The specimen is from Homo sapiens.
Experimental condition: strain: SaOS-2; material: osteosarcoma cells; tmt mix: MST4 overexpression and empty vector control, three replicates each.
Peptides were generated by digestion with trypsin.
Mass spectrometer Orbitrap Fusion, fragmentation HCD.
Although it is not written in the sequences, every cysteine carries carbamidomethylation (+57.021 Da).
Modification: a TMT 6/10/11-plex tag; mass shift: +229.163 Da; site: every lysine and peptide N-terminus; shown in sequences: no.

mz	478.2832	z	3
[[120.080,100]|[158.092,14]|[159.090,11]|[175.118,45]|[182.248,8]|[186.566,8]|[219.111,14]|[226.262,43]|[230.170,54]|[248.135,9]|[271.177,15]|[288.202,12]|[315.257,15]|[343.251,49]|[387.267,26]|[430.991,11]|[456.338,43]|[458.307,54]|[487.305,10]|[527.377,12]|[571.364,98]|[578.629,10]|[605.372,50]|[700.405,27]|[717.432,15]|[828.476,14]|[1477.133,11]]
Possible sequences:
1. LLDEQFAVLR: secure, 99%
Molecular formula: C63[13C]4H110N15[15N]O18 | Theoretical neutral mass: 1431.8289 Da | Share of listed intensity explained: 79% | Backbone bonds with an ion: 9 of 9 | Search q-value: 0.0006 | From protein: Huntingtin-interacting protein 1-related protein (HIP1R, O75146) | Protein positions: 616-625 | Taxon: Homo sapiens | Order not fixed by the main ion series: none
Marked peaks: 175.118 [y1]; 288.202 [y2]; 387.267 [y3]; 458.307 [y4]; 605.372 [y5]; 343.251 [b1]; 456.338 [b2]; 571.364 [b3]; 700.405 [b4]; 158.092 [y1-17]; 271.177 [y2-17]; 315.257 [a1]; 219.111 [int(FA)]; 120.080 [imm(F)]; 230.170 [tag ion]